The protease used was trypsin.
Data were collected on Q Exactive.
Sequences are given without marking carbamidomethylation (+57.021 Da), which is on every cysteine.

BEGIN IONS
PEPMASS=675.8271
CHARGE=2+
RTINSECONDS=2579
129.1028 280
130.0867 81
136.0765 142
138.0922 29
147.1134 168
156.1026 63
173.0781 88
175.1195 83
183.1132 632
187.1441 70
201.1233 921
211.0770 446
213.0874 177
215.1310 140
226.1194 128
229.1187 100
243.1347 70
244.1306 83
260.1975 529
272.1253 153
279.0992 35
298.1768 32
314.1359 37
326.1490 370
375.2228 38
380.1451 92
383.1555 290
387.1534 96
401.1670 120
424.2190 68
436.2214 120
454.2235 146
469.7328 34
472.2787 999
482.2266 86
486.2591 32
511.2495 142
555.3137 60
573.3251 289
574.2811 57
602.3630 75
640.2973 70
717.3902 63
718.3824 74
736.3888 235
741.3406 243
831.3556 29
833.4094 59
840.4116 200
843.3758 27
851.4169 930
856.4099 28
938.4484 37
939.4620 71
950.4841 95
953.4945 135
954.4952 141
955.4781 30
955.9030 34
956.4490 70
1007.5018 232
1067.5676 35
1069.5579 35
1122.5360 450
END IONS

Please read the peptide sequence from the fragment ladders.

Precursor neutral mass is 1349.640 Da (m/z 675.8271, charge state 2+).

y series (read from the C-terminus; start 19.018, water plus a proton):
y1 147.1134: +128.0956 = K
y2 260.1975: +113.0841 = L/I
y3 375.2228: +115.0253 = D
y4 472.2787: +97.0559 = P
y5 573.3251: +101.0464 = T
y6 736.3888: +163.0637 = Y
y7 851.4169: +115.0281 = D
y8 950.4841: +99.0672 = V
y9 1007.5018: +57.0177 = G
y10 1122.5360: +115.0342 = D
How far from the last y ion to MH+? 228.11 = maybe D + L/I, or E + V, or M + P; order not shown

b ladder (N-terminus first), start = proton (1.007):
b2 229.1187: +228.1114 = maybe D + L/I, or E + V, or M + P; order not shown
b4 401.1670: +172.0483 = maybe D + G; order not shown

Combined: [228.1114]DGVDYTPDLK. These steps give only the mass of each gap. L is written for L/I.

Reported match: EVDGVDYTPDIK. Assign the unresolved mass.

- EV: calculated 228.111, observed 228.1114
The peptide's calculated mass is 1349.635 Da.

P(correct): 0.99
Fragment annotation:
mz,ion
129.1028,y1-H2O
130.0867,y1-NH3
136.0765,Imm-Y
147.1134,y1
201.1233,a2
213.0874,internal PD
229.1187,b2
260.1975,y2
272.1253,internal VDG
279.0992,internal DY
314.1359,internal TPD
375.2228,y3
380.1451,internal DYT
383.1555,b4-H2O
387.1534,internal DGVD
401.1670,b4
472.2787,y4
482.2266,b5-H2O
555.3137,y5-H2O
573.3251,y5
718.3824,y6-H2O
736.3888,y6
833.4094,y7-H2O
851.4169,y7
950.4841,y8
1007.5018,y9
1122.5360,y10